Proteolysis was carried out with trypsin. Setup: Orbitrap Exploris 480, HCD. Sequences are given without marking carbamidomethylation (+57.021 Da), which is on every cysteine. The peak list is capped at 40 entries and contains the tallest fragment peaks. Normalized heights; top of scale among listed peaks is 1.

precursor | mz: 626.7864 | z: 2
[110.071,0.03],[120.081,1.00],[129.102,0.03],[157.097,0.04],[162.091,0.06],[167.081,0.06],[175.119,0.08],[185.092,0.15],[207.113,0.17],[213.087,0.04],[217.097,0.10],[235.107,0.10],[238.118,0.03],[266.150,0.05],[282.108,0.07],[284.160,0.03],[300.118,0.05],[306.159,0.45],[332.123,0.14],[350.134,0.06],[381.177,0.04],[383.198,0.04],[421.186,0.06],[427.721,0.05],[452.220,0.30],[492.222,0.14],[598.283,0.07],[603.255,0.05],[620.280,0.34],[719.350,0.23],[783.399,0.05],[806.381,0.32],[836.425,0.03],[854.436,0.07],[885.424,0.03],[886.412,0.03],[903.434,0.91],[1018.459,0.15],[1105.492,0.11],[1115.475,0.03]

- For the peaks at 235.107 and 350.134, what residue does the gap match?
  Between the peaks lies a gap of 115.027, matching aspartate (D), for which the residue mass is 115.027.

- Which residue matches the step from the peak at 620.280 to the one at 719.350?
  Difference 99.070, in line with valine (V) (residue mass 99.068).

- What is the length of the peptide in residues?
  A total of 11 residues.

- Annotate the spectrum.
  175.119 y1 +R; 306.159 y2 +M; 421.186 y3 +D; 492.222 y4 +A; 620.280 y5 +Q; 719.350 y6 +V; 806.381 y7 +S; 903.434 y8 +P; 452.220 y8^2; 1018.459 y9 +D; 1105.492 y10 +S; 235.107 b2 +FS; 350.134 b3 +D; 603.255 y5-NH3; 885.424 y8-H2O; 886.412 y8-NH3; 217.097 b2-H2O; 332.123 b3-H2O; 207.113 a2; 157.097 PS-CO internal; 167.081 PS-H2O internal; 185.092 PS internal; 213.087 DP internal; 266.150 PSV-H2O internal; 282.108 SDP-H2O internal; 284.160 PSV internal; 300.118 SDP internal; 598.283 PSVQAD internal; 120.081 Imm-F

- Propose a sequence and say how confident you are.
  FSDPSVQADMR (prob. 99%)

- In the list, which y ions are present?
  y1, y2, y3, y4, y5, y6, y7, y8, y9 and y10.